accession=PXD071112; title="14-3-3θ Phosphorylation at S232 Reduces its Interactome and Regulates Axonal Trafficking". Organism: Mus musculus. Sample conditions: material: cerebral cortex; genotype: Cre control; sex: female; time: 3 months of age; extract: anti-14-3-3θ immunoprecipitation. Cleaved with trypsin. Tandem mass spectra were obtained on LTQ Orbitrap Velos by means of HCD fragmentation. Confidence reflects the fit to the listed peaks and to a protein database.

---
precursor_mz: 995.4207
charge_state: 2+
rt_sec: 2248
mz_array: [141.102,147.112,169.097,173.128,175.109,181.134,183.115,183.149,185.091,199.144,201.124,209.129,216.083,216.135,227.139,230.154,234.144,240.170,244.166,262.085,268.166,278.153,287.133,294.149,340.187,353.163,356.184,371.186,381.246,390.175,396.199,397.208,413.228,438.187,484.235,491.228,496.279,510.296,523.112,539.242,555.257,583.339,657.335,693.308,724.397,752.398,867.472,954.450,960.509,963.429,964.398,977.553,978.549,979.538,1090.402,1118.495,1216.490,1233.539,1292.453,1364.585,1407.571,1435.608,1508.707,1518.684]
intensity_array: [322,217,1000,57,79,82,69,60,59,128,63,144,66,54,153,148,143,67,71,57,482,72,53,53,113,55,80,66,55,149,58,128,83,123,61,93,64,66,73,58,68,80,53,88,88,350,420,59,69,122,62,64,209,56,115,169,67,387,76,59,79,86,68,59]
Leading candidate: [Acetyl]-LAEQAERYDDM[Oxidation]ATC[Carbamidomethyl]MK (prob. 75%); [Acetyl]-LAEQAERYDDMATC[Carbamidomethyl]M[Oxidation]K (prob. 10%)
Same sequence; the site is what is uncertain.
Source protein: 14-3-3 protein theta (Ywhaq, P68254)
Location: 12-27
Organism: Mus musculus
Precursor neutral mass: 1988.827 Da
Ion assignments, taking the likeliest candidate: {"y1": 147.112, "y2": 278.153, "y3": 438.187, "y4": 539.242, "b2": 227.139, "b3": 356.184, "b4": 484.235, "b9": 1118.495, "b10": 1233.539, "y6-CH4SO": 693.308, "b2-H2O": 209.129, "b10-NH3": 1216.490, "a2": 199.144}